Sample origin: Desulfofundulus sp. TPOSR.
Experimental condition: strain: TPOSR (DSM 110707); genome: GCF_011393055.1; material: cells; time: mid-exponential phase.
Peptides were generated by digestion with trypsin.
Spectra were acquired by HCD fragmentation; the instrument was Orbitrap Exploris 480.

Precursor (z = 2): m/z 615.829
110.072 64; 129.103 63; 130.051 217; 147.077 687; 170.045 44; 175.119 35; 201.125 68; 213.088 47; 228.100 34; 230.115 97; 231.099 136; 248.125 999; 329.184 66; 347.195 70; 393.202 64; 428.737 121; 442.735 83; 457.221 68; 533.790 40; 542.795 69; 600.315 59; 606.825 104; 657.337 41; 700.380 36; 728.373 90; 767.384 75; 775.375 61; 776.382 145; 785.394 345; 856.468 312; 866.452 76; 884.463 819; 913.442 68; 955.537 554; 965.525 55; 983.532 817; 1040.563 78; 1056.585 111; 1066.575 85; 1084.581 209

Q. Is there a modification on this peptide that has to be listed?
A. Nope.

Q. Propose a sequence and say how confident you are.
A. EGGRTVGAGVVTQ (prob. 99%)

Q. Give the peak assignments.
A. 248.125 y(2)+, 884.463 b(10)+, 983.532 b(11)+, 147.077 y(1)+, 955.537 a(11)+, 785.394 b(9)+, 856.468 a(10)+, 130.051 y(1)-NH3+, 1084.581 b(12)+, 231.099 y(2)-NH3+, 1056.585 a(12)+, 606.825 prec-H2O++, 230.115 y(2)-H2O+, 728.373 b(8)+, 1066.575 b(12)-H2O+, 442.735 b(10)++, 866.452 b(10)-H2O+, 767.384 b(9)-H2O+, 347.195 y(3)+, 542.795 b(12)++, 201.125 internal TV, 329.184 y(3)-H2O+, 393.202 b(9)++, 600.315 b(6)+, 965.525 b(11)-H2O+, 657.337 b(7)+, 533.790 b(12)-H2O++, 700.380 a(8)+